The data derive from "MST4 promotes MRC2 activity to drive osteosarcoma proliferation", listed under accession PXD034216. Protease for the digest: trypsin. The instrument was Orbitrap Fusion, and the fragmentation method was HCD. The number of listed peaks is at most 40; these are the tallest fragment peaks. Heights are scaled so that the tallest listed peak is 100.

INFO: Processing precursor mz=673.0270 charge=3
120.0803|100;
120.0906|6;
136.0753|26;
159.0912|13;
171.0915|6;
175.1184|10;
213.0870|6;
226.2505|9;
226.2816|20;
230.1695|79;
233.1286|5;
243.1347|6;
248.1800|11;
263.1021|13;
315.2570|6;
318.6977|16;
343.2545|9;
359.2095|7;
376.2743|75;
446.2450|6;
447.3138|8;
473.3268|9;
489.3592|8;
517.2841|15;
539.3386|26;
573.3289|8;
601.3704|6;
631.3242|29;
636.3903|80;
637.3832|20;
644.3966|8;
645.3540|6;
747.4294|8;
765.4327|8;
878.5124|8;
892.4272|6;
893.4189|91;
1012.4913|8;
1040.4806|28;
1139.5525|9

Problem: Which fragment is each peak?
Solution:
* 376.2743 = y1
* 539.3386 = y2
* 636.3903 = y3
* 318.6977 = y3^2
* 765.4327 = y4
* 878.5124 = y5
* 359.2095 = b1
* 446.2450 = b2
* 517.2841 = b3
* 631.3242 = b4
* 893.4189 = b6
* 1040.4806 = b7
* 1139.5525 = b8
* 747.4294 = y4-H2O
* 1012.4913 = a7
* 243.1347 = int. LE
* 263.1021 = int. FD
* 120.0803 = imm F
* 136.0753 = imm Y
* 230.1695 = cleaved tag

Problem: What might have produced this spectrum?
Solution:
  [+229.1629]-ESANFDFVLEPYK[+229.1629], confident